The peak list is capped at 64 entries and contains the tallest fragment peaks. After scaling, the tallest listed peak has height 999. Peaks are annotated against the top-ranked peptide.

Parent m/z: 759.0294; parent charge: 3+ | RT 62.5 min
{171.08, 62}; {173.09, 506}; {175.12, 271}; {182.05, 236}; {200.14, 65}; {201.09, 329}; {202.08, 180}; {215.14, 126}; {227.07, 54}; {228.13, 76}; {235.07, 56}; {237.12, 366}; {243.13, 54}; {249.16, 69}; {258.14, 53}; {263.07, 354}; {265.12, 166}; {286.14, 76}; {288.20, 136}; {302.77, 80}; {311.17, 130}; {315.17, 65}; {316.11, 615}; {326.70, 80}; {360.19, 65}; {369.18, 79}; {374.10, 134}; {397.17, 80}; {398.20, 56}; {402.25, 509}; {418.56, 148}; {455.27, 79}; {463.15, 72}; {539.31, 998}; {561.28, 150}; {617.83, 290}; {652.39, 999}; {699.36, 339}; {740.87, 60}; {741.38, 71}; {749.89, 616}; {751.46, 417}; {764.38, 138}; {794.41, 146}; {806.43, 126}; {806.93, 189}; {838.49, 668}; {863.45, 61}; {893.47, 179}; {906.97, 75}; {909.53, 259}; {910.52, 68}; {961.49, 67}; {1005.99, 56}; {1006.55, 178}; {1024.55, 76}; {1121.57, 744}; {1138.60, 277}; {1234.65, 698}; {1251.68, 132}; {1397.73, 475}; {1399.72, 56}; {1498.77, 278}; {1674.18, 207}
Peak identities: -
Call: none found

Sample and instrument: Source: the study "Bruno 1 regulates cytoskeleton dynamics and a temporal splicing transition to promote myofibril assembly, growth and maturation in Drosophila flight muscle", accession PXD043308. The analysed material came from Drosophila melanogaster. Conditions of this sample: material: flight muscle. Cleavage enzyme: trypsin. For these measurements the instrument was Q Exactive HF and fragmentation was done by HCD.